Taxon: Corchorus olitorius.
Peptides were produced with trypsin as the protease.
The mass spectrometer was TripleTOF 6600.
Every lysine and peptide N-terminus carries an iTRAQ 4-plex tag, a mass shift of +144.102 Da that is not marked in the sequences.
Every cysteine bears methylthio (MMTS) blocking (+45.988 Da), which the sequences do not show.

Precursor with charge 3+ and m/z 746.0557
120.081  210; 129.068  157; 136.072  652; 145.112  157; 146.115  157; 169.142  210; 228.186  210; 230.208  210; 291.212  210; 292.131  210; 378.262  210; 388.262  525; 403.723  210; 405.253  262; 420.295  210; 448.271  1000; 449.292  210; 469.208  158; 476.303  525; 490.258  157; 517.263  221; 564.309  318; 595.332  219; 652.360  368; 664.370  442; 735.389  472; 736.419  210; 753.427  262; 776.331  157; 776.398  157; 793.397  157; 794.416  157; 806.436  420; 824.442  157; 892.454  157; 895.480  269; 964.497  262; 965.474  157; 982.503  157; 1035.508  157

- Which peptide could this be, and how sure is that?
  GFVFGTAASAYQVEGMANK - confident, 99%

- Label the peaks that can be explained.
  imm F at 120.081; y1+ at 291.212; int YQ at 292.131; y2+ at 405.253; b3+ at 448.271; y3+ at 476.303; b4+ at 595.332; b5+ at 652.360; b6-H2O+ at 735.389; y6+ at 793.397; b7-H2O+ at 806.436; b7+ at 824.442; y7+ at 892.454; b8+ at 895.480; b9-H2O+ at 964.497; b9+ at 982.503

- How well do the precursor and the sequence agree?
  Error in ppm: +9.6 (calculated m/z 746.0485).